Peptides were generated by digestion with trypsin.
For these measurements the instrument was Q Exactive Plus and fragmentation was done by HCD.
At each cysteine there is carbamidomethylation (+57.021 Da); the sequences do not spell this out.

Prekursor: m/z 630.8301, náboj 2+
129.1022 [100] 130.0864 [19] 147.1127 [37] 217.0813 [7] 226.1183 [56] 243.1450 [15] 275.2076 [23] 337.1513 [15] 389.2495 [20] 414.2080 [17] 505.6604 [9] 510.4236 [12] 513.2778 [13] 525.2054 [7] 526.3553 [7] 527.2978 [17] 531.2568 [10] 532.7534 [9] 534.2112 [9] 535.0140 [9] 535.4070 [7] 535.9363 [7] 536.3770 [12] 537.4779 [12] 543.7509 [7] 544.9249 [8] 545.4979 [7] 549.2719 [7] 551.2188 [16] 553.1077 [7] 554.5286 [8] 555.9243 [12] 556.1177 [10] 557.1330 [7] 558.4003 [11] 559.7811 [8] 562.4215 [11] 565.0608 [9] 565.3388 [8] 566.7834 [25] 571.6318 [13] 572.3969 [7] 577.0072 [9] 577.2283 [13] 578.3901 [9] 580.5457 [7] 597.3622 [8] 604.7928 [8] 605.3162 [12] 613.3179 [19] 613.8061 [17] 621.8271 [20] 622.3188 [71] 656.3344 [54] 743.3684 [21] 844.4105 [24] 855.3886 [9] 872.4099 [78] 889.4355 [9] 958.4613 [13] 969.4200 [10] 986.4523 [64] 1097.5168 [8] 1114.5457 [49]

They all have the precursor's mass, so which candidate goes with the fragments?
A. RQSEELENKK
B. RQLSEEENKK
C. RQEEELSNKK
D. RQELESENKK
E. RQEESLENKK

Select D (RQELESENKK).

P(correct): 99%
Interpreted peaks:
y1-H2O+ 129.1022
y1-NH3+ 130.0864
y1+ 147.1127
int. ES 217.0813
int. NK 243.1450
y2+ 275.2076
y3+ 389.2495
b3+ 414.2080
b4+ 527.2978
precursor-H2O++ 621.8271
precursor-NH3++ 622.3188
b5+ 656.3344
b6+ 743.3684
a7+ 844.4105
b7-NH3+ 855.3886
b7+ 872.4099
a8+ 958.4613
b8-NH3+ 969.4200
b8+ 986.4523
b9-NH3+ 1097.5168
b9+ 1114.5457